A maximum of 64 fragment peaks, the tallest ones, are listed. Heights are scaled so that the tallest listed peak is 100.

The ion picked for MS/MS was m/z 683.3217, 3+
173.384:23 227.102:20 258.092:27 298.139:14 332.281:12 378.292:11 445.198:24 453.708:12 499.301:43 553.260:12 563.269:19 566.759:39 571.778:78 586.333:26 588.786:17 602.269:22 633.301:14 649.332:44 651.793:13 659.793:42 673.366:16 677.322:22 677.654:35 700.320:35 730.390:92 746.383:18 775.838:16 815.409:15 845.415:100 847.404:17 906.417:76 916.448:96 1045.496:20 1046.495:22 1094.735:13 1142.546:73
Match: KKDNYPC(+57.02)PEADGSSPQVR
Confidence: very strong, 99%
Molecular formula: C85H134N26O31S
Error: +0.2 ppm
Explained intensity: 86%
Backbone bonds with an ion: 10 of 17
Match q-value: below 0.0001
Measured neutral mass: 2046.943 Da
Residues the ladder does not order: K1-Y5, P15-R18
Fragment matches:
- 845.415: y8
- 916.448: y9
- 730.390: y7
- 571.778: y11++
- 906.417: b7
- 1142.546: y11
- 649.332: b5
- 499.301: y4
- 659.793: b11++
- 566.759: b9++
- 677.654: precursor-NH3+++
- 700.320: y13++
- 258.092: int(PC(+57.02))
- 586.333: y5
- 445.198: b7-NH3++
- 1046.495: y10 iso1
- 677.322: precursor-H2O+++
- 1045.496: y10
- 227.102: int(PE)
- 563.269: y11-NH3++
- 746.383: b6
- 673.366: y6
- 298.139: int(PEA)
- 651.793: y12++
- 453.708: b7++

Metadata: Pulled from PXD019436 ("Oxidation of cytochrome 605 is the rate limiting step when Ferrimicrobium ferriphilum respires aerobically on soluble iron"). The analysed material came from Ferrimicrobium acidiphilum DSM 19497. Conditions of this sample: strain: DSM 19497; material: cells. Digestion of the proteins employed trypsin. Instrument used: Orbitrap Fusion. Fragmentation used: HCD.